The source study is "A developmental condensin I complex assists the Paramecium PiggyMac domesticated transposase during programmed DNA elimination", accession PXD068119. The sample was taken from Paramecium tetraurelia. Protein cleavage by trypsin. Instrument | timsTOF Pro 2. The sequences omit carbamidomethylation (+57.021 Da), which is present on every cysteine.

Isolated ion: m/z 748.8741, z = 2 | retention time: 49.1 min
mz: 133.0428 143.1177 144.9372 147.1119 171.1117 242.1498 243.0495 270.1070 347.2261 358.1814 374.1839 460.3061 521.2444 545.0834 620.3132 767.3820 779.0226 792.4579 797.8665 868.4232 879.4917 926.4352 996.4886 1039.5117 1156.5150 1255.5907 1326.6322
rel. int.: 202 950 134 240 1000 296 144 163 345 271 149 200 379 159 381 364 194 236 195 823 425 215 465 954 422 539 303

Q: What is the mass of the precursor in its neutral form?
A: 1495.734 Da [(m/z − 1.00728) × 2].

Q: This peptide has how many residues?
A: 14 residues long.

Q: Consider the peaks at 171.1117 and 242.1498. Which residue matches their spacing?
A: It works out to 71.0381, which fits alanine (A) (residue mass 71.0371).

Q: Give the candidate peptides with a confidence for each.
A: AVASECSANFISIK [confident, 99%]

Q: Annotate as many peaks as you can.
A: 147.1119: y1, 347.2261: y3, 460.3061: y4, 792.4579: y7, 879.4917: y8, 1039.5117: y9, 1255.5907: y11, 1326.6322: y12, 171.1117: b2, 242.1498: b3, 143.1177: a2, 133.0428: imm(C(cam))